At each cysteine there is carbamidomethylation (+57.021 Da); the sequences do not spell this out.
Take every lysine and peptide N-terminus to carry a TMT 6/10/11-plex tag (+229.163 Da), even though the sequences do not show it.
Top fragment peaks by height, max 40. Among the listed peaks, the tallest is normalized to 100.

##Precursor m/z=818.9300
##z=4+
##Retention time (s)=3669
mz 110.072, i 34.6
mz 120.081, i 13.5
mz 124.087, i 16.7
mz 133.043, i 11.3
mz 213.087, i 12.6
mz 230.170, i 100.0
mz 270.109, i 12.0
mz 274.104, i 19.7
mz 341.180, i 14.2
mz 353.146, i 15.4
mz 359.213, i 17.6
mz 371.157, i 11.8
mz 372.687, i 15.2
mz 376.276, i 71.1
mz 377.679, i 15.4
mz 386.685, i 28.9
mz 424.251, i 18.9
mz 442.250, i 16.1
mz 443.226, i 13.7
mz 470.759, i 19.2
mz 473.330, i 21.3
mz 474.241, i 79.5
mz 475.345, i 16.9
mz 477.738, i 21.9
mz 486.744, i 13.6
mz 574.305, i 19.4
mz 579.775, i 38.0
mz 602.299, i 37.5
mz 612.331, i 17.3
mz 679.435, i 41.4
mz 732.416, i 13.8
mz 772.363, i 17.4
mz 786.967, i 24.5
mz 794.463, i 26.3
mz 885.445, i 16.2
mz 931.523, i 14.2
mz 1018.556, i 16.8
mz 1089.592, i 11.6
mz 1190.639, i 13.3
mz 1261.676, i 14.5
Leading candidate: GHSTCLSEGALSPDGTVLATASHDGFVK, 90%
PTMs: only the fixed ones | Elemental formula: C135[13C]8H228N36[15N]2O47S | Mass error: +11.0 ppm | Share of listed intensity explained: 67% | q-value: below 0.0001 | Source protein: Enhancer of mRNA-decapping protein 4 (Edc4, Q3UJB9) | Protein positions: 295-322 | Species: Mus musculus | Neutral mass: 3271.691 Da
Identified fragments: 110.072 is imm H, 120.081 is imm F, 133.043 is imm C(cam), 213.087 is PD internal, 230.170 is cleaved tag, 270.109 is PDG internal, 274.104 is SEG internal, 371.157 is PDGT internal, 376.276 is y1, 377.679 is b5-H2O++, 386.685 is b5++, 424.251 is b2, 443.226 is b6++, 475.345 is y2, 477.738 is b7-H2O++, 486.744 is b7++, 579.775 is b9++, 612.331 is b4, 679.435 is y4, 772.363 is b5, 794.463 is y5, 885.445 is b6, 931.523 is y6, 1018.556 is y7, 1089.592 is y8, 1190.639 is y9, 1261.676 is y10

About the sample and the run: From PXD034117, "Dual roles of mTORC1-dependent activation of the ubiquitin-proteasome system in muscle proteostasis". Organism: Mus musculus. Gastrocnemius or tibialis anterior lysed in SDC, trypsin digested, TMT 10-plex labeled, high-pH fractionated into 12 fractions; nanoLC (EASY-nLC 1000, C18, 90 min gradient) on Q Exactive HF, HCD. Peptides were generated by digestion with trypsin. Spectra were acquired on Q Exactive HF.